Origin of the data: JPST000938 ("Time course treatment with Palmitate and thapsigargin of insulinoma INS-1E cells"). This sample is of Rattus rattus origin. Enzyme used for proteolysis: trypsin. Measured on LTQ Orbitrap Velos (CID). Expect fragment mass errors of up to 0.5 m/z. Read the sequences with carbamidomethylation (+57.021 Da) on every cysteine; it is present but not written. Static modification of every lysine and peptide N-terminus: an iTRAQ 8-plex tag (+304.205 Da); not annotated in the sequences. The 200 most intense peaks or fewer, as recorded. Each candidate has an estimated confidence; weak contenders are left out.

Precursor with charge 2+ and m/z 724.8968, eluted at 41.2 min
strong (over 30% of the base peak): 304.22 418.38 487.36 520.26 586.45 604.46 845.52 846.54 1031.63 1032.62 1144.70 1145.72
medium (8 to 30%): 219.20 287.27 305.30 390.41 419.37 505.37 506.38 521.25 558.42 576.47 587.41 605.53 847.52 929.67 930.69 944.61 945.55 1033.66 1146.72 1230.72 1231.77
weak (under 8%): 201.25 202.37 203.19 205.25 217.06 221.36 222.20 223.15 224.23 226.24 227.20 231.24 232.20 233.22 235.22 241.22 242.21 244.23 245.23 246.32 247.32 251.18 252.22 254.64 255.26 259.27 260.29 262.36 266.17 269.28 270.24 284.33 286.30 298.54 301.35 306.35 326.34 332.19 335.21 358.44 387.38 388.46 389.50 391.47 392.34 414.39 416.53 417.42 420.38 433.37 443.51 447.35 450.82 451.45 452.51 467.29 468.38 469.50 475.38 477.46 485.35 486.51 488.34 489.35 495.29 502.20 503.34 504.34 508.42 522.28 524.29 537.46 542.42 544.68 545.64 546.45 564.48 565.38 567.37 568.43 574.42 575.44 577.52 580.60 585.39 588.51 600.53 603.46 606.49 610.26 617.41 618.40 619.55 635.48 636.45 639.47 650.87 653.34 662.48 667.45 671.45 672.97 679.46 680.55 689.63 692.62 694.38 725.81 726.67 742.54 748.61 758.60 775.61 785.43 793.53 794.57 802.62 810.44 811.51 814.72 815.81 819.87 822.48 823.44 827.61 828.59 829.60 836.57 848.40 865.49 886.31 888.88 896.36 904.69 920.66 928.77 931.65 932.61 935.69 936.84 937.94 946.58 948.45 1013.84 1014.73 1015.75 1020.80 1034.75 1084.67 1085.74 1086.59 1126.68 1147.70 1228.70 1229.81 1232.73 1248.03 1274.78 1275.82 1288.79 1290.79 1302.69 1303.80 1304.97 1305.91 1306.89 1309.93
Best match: ISVPLDSEER
Confidence in the match: very high
Theoretical neutral mass: 1447.7825 Da
Backbone bonds with an ion: 7 of 9
Residues whose order the peaks leave open: P4-D6
Peaks accounted for: y2 +ER at 304.22, y3 +E at 433.37, y4 +S at 520.26, y7 +PLD at 845.52, y8 +V at 944.61, y9 +S at 1031.63, b1 +I at 418.38, b2 +S at 505.37, b3 +V at 604.46, b6 +PLD at 929.67, b9 +SEE at 1274.78, y2-H2O at 286.30, y2-NH3 at 287.27, y5-H2O at 617.41, b2-H2O at 487.36, b3-H2O at 586.45, a1 at 390.41, a2 at 477.46, a3 at 576.47, b1 M+1 at 419.37, b2-H2O M+1 at 488.34, b2 M+1 at 506.38, y4 M+1 at 521.25, b3-H2O M+1 at 587.41, b3 M+1 at 605.53, y7 M+1 at 846.54, b6 M+1 at 930.69, y8 M+1 at 945.55, y9 M+1 at 1032.62, b9 M+1 at 1275.82